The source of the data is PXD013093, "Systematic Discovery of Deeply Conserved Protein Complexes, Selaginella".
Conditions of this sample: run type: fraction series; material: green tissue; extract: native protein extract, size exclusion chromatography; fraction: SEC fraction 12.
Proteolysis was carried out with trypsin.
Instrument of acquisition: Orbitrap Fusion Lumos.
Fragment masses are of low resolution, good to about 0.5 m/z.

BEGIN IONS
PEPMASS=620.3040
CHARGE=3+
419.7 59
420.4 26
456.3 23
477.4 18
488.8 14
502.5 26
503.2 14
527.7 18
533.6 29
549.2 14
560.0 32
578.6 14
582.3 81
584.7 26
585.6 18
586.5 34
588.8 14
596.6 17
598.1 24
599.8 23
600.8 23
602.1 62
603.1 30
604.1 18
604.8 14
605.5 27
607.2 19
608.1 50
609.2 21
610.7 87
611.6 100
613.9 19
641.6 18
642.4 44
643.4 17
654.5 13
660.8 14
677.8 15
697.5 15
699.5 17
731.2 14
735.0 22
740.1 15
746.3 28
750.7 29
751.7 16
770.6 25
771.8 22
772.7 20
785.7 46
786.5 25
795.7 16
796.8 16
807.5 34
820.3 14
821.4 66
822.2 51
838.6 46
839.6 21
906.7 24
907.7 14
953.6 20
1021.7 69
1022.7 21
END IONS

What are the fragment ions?
419.7  y11 3+ or y7 2+
456.3  y4
477.4  y8 2+
560.0  b10 2+
582.3  y15 3+
642.4  y5
643.4  y5 isotope
746.3  y13 2+
807.5  b7
838.6  y7
839.6  y7 isotope
906.7  b8
907.7  b8 isotope
953.6  y8
1021.7  b9
1022.7  b9 isotope

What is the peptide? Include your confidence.
DRPYAFGVDPVWHGSR [99%]

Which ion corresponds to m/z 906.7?
The m/z 906.7 peak is b8, meaning the first 8 residues (DRPYAFGV), charge 1+.

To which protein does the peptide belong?
V-type proton ATPase subunit a (SELMODRAFT_182335, D8SSN5), residues 510 to 525.